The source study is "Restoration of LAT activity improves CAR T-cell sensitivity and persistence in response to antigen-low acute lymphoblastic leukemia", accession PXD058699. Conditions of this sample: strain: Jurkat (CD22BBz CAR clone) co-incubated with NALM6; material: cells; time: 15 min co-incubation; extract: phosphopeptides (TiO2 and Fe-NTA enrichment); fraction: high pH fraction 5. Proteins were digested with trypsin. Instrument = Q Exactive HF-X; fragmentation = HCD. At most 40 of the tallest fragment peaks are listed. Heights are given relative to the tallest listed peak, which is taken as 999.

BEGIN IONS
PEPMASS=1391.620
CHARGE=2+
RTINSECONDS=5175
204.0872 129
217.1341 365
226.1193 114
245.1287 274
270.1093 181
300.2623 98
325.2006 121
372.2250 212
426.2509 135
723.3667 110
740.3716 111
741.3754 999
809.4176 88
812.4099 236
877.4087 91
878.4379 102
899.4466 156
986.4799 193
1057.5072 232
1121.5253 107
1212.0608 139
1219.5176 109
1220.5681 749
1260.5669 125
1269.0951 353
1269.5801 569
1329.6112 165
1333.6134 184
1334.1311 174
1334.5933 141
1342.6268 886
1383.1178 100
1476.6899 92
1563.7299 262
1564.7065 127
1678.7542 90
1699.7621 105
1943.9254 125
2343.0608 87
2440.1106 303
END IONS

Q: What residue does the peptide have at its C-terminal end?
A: Lysine, symbol K.

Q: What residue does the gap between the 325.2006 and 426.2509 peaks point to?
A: gap=101.0503; residue=threonine (T); residue mass=101.0477

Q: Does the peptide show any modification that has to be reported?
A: Yes, modified as follows: phosphorylation on S8 and a SILAC label on K26.

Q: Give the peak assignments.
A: 325.20 = y3 +SSK[+4.0251] | 426.25 = y4 +T | 741.38 = y7 +PSM | 812.41 = y8 +A | 899.45 = y9 +S | 986.48 = y10 +S | 1057.51 = y11 +A | 1329.61 = y14 +GSQ | 1476.69 = y15 +F | 1563.73 = y16 +S | 1678.75 = y17 +D | 245.13 = b2 +FP | 809.42 = b7 | 1219.52 = b10 +S[+79.9663]QD | 723.37 = y7-H2O | 2343.06 = y23-H3PO4 | 2440.11 = y24-H3PO4 | 1220.57 = y24-H3PO4++ | 1260.57 = y24-H2O++ | 1269.10 = y25-H3PO4++ | 878.44 = b8-H3PO4 | 1121.53 = b10-H3PO4 | 217.13 = a2 | 1342.63 = p-H3PO4++ | 1383.12 = p-NH3++ | 226.12 = int. PQ

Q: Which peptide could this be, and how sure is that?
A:
1. FPPPQELS[+79.9663]QDSFGSQASSAPSMTSSK[+4.0251] (confidence 0.99)

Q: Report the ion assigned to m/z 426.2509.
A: m/z 426.2509, ion y4, the last 4 residues (TSSK), charge 1+.

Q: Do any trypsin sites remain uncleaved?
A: No.